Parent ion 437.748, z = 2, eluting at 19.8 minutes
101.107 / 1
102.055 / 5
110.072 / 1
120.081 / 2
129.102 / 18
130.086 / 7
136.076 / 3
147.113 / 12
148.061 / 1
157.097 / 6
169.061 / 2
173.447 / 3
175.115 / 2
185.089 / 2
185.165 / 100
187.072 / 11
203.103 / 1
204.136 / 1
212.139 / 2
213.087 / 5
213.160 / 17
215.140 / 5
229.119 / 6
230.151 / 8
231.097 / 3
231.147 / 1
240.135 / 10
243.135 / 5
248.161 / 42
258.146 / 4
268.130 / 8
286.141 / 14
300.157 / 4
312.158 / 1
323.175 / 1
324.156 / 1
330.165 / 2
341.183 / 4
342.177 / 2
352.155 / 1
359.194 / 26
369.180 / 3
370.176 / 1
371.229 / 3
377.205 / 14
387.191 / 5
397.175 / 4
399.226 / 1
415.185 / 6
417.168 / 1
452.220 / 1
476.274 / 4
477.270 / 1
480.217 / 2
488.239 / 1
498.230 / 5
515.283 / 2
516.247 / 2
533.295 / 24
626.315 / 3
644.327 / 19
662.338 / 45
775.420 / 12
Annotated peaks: a2 at 185.165; y6 at 662.338; y2 at 248.161; y3-H2O at 359.194; y5 at 533.295; y6-H2O at 644.327; y1-H2O at 129.102; b2 at 213.160; internal-EGV at 286.141; y3 at 377.205; y1 at 147.113; y7 at 775.420; internal-EG at 187.072; y2-H2O at 230.151; internal-EGV-H2O at 268.130; y1-NH3 at 130.086; internal-GV at 157.097; internal-EGVE at 415.185; internal-VE at 229.119; internal-GVET at 387.191; Imm-E at 102.055; internal-ET-H2O at 213.087; internal-IE-CO at 215.140; internal-IE at 243.135; y5-H2O++ at 258.146; y4 at 476.274; internal-IEG at 300.157; internal-ET at 231.097; a4 at 371.229; y5-H2O at 515.283; internal-EG-H2O at 169.061; internal-VET at 330.165; b4 at 399.226; internal-ET-CO at 203.103; internal-VET-H2O at 312.158; Imm-K at 101.107
Best candidate: VIEGVETK
Confidence: secure
PTMs: none
Elemental formula: C38H67N9O14
Theoretical neutral mass: 873.4807 Da
Intensity explained: 87%
Bonds covered: 7 of 7
Protein: Met-10+ like-protein (HMPREF0397_0168, D5RAD3)
Measured neutral mass: 873.481 Da
Stretches of unproven order: none

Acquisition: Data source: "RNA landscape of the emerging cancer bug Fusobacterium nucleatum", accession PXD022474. The sample is from Fusobacterium nucleatum subsp. nucleatum ATCC 23726. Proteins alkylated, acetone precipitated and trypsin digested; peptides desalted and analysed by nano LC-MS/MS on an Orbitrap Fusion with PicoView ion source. Recorded for this sample: strain: ATCC 23726. Digestion protease: trypsin. MS2 spectra: HCD, acquired on Orbitrap Fusion.